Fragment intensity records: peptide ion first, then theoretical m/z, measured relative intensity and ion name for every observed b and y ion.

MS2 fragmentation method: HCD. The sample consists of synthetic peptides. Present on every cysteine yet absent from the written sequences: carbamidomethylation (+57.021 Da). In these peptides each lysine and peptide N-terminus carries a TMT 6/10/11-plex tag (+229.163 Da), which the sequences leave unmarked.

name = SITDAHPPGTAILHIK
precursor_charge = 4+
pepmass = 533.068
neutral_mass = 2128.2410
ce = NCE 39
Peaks
{313.71, 29} y3^2+
{317.20, 6} b1
{370.26, 4} y4^2+
{376.28, 75} y1
{393.59, 9} y9^3+
{425.94, 18} y10^3+
{427.73, 17} b6^2+
{430.29, 8} b2
{462.32, 2} y6^2+
{476.26, 5} b7^2+
{489.36, 80} y2
{512.84, 3} y7^2+
{531.33, 4} b3
{541.35, 11} y8^2+
{589.88, 50} y9^2+
{603.82, 7} b10^2+
{626.42, 47} y3
{638.40, 55} y10^2+
{639.34, 28} b11^2+
{646.36, 100} b4
{695.88, 28} b12^2+
{717.40, 85} b5
{739.50, 22} y4
{752.42, 14} b13^2+
{852.59, 4} y5
{854.46, 33} b6
{923.62, 2} y6
{1081.69, 2} y8
{1178.75, 2} y9

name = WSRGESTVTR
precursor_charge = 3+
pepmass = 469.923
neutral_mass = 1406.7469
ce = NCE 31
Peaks
{175.12, 100} y1
{276.17, 14} y2
{330.19, 28} b3^2+
{358.71, 3} b4^2+
{375.24, 17} y3
{416.25, 9} b1
{423.23, 24} b5^2+
{453.24, 12} y8^2+
{466.74, 7} b6^2+
{476.28, 16} y4
{496.76, 6} y9^2+
{503.28, 18} b2
{517.27, 38} b7^2+
{563.31, 42} y5
{566.80, 47} b8^2+
{617.32, 50} b9^2+
{692.36, 8} y6
{749.38, 28} y7

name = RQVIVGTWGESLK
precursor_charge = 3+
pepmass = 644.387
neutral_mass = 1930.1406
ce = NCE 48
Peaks
{193.64, 6} b1^2+
{257.67, 31} b2^2+
{307.20, 33} b3^2+
{363.74, 28} b4^2+
{376.28, 100} y1
{386.27, 30} b1
{413.28, 12} b5^2+
{441.79, 17} b6^2+
{489.36, 24} y2
{492.31, 6} b7^2+
{514.33, 12} b2
{576.39, 36} y3
{613.40, 21} b3
{613.86, 2} b9^2+
{705.43, 8} y4
{726.48, 16} b4
{762.46, 27} y5
{825.55, 4} b5
{882.57, 7} b6
{948.54, 4} y6
{983.62, 3} b7

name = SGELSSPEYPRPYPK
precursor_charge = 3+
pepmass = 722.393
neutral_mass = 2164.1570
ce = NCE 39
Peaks
{237.17, 3} y2^2+
{317.20, 23} b1
{374.22, 10} b2
{376.28, 24} y1
{445.28, 2} y5^2+
{473.33, 100} y2
{493.80, 10} y6^2+
{503.27, 50} b3
{575.33, 45} y7^2+
{616.35, 28} b4
{636.39, 10} y3
{688.38, 12} y9^2+
{703.38, 30} b5
{716.87, 10} b11^2+
{731.90, 5} y10^2+
{733.44, 40} y4
{775.41, 8} y11^2+
{790.41, 36} b6
{831.96, 12} y12^2+
{896.48, 3} y13^2+
{924.99, 4} y14^2+
{1016.51, 23} b8
{1149.66, 3} y7
{1179.57, 5} b9
{1375.76, 6} y9

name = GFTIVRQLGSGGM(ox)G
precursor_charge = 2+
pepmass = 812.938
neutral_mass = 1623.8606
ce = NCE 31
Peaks
{223.07, 27} y2
{280.10, 18} y3
{287.19, 59} b1
{337.12, 20} y4
{424.15, 20} y5
{434.26, 83} b2
{481.17, 33} y6
{516.31, 28} b7^2+
{535.31, 63} b3
{572.86, 48} b8^2+
{594.26, 12} y7
{601.37, 24} b9^2+
{644.88, 46} b10^2+
{648.39, 83} b4
{673.39, 40} b11^2+
{701.90, 84} b12^2+
{747.46, 100} b5
{775.42, 72} b13^2+
{878.41, 24} y9
{903.56, 30} b6
{977.48, 21} y10
{1090.57, 16} y11
{1144.70, 27} b8
{1191.61, 13} y12
{1288.76, 13} b10

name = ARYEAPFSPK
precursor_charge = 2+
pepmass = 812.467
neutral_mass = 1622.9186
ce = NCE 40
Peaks
{301.21, 21} b1
{376.28, 37} y1
{410.73, 4} b5^2+
{457.31, 25} b2
{459.26, 5} b6^2+
{473.33, 100} y2
{532.79, 4} b7^2+
{560.36, 37} y3
{576.31, 3} b8^2+
{620.37, 11} b3
{624.83, 5} b9^2+
{662.37, 20} y9^2+
{749.41, 62} b4
{820.45, 20} b5
{875.52, 19} y6
{1004.56, 8} y7
{1064.57, 11} b7
{1151.60, 13} b8
{1167.62, 14} y8

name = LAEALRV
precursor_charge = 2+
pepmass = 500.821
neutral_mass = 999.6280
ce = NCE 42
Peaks
{118.09, 5} y1
{274.19, 6} y2
{343.25, 30} b1
{387.27, 5} y3
{414.29, 28} b2
{442.28, 12} b6^2+
{458.31, 22} y4
{543.33, 93} b3
{587.35, 6} y5
{614.37, 100} b4
{658.39, 19} y6
{727.46, 23} b5

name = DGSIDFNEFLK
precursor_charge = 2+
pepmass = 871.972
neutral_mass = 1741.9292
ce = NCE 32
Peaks
{345.20, 40} b1
{376.28, 68} y1
{402.22, 9} b2
{489.25, 27} b3
{489.36, 29} y2
{602.33, 21} b4
{636.43, 34} y3
{717.36, 100} b5
{765.47, 14} y4
{864.43, 17} b6
{879.51, 17} y5
{978.47, 16} b7
{1026.58, 59} y6
{1107.52, 31} b8
{1141.61, 23} y7
{1254.58, 23} b9
{1341.73, 4} y9
{1367.67, 21} b10
{1398.75, 20} y10

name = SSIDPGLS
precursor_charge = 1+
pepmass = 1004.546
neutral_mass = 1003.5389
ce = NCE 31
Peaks
{317.20, 4} b1
{373.21, 2} y4
{404.23, 9} b2
{517.32, 8} b3
{632.35, 100} b4
{729.40, 1} b5
{786.42, 5} b6
{899.50, 5} b7

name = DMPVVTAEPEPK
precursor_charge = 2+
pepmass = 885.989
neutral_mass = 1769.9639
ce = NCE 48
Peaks
{345.20, 100} b1
{376.28, 12} y1
{473.33, 41} y2
{476.24, 26} b2
{573.29, 15} b3
{672.36, 12} b4
{699.42, 4} y4
{771.43, 4} b5
{828.47, 1} y5
{872.47, 2} b6

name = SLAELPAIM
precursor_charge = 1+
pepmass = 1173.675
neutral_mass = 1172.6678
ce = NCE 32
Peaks
{263.14, 1} y2
{317.20, 5} b1
{430.29, 9} b2
{431.23, 4} y4
{501.32, 16} b3
{544.32, 2} y5
{630.37, 100} b4
{743.45, 73} b5
{840.50, 6} b6
{911.54, 20} b7
{1024.62, 10} b8

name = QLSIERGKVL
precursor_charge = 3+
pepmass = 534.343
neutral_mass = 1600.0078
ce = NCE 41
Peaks
{132.10, 4} y1
{231.17, 13} y2
{358.23, 75} b1
{401.28, 29} y5^2+
{465.80, 6} y6^2+
{471.31, 54} b2
{478.79, 12} b6^2+
{507.30, 3} b7^2+
{522.34, 4} y7^2+
{558.34, 100} b3
{565.86, 21} y8^2+
{588.43, 10} y3
{622.40, 26} y9^2+
{645.45, 53} y4
{671.43, 32} b4
{800.47, 26} b5
{930.59, 3} y6
{956.57, 3} b6
{1013.59, 10} b7
{1130.71, 7} y8
{1243.79, 6} y9